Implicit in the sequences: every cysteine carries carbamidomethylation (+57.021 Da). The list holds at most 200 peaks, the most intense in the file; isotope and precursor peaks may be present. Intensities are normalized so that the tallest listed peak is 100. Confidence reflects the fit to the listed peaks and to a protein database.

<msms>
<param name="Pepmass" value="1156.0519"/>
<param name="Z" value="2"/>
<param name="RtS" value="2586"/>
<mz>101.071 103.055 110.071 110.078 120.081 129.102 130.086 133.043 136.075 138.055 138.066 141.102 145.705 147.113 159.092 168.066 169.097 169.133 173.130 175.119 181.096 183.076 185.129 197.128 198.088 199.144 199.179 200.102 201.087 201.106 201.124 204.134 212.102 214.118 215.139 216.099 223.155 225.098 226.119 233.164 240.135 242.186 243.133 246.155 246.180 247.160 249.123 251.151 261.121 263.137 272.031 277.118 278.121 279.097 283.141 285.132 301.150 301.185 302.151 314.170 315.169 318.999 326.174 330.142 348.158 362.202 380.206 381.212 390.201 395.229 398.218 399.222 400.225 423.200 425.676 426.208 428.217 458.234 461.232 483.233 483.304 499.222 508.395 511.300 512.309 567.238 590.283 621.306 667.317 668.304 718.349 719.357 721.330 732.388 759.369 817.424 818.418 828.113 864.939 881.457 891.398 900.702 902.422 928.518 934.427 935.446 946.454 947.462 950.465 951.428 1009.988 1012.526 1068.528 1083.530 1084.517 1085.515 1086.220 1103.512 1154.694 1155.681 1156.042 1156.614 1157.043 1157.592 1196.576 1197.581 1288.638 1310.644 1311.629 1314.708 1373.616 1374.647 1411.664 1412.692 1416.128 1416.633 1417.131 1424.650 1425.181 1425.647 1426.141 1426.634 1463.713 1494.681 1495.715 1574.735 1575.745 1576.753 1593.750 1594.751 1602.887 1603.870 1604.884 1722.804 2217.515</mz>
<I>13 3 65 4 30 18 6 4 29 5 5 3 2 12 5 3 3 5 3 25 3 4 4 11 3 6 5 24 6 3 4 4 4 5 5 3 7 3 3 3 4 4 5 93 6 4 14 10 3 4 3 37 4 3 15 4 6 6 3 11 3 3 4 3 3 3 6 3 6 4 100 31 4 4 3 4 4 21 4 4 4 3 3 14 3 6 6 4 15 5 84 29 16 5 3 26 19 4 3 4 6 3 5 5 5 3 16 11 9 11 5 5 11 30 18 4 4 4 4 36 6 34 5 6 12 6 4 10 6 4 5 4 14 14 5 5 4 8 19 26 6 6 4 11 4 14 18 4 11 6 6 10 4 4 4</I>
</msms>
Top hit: FELEAFYTNLHEVPYPDAR
Estimated probability: 99%
Competing matches: -
Modified residues: none
Molecular formula: C108H151N25O32
Intensity explained: 44%
Bond coverage: 13 of 18
Organism: Homo sapiens
Residues whose order the peaks leave open: F1-E2, E4-A5, Y7-T8, N9-L10, P16-D17
Peak assignments: 175.12 (y1), 246.16 (y2), 458.23 (y4), 621.31 (y5), 718.35 (y6), 817.42 (y7), 946.45 (y8), 1083.53 (y9), 1310.64 (y11), 1574.74 (y13), 277.12 (b2), 390.20 (b3), 590.28 (b5), 1494.68 (b12), 1593.75 (b13), 1575.75 (b13-18), 249.12 (a2), 362.20 (a3), 169.13 (int VP-28), 183.08 (int EA-18), 197.13 (int VP), 198.09 (int TN-18), 201.09 (int EA), 215.14 (int EL-28), 216.10 (int TN), 223.16 (int LH-28), 243.13 (int EL), 251.15 (int LH), 261.12 (int PY), 314.17 (int LEA), 110.07 (imm(H)), 120.08 (imm(F)), 136.08 (imm(Y)), 247.16 (y2+i), 278.12 (b2+i), 719.36 (y6+i), 947.46 (y8+i), 1576.75 (b13-18+i), 1594.75 (b13+i)

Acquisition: Organism(s): Homo sapiens. The sample: run type: fraction series; strain: HCCLM3; material: cells; health: hepatocellular carcinoma; method: Q Exactive, data-dependent LC-MS/MS. MS2 fragmentation method: HCD.